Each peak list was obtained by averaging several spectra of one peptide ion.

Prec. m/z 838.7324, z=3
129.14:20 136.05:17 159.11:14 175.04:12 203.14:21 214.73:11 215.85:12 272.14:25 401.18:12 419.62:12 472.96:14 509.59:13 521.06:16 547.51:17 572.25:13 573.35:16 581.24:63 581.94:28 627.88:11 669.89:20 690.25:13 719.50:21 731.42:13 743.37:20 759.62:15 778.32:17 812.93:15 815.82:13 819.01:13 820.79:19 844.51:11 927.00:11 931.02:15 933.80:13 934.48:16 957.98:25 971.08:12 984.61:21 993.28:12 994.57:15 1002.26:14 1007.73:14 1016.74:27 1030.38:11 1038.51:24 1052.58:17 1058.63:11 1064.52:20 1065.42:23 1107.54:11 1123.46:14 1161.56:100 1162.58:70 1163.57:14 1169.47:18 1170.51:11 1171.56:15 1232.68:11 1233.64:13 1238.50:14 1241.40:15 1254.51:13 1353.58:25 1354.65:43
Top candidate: MVFERDMEMLAPGYTQTLEPR
Match confidence: secure
Monoisotopic mass: 2513.1753 Da; Bond coverage: 11 of 20; From protein: LPS-assembly protein LptD (lptD, P31554); Residues: 491-511; Protein's organism: Escherichia coli
Matched peaks:
ion	m/z
imm(Y)	136.05
y1	175.04
a2	203.14
y2	272.14
y3	401.18
y10^2+	581.24
y6	743.37
b6	778.32
y7	844.51
b8	1038.51
y9	1064.52
y10	1161.56
y10 13C	1162.58
b9	1169.47
y11	1232.68
b11	1353.58

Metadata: Species: Escherichia coli. Fragment ions were generated by HCD. Fragment m/z values are accurate only to about 0.5.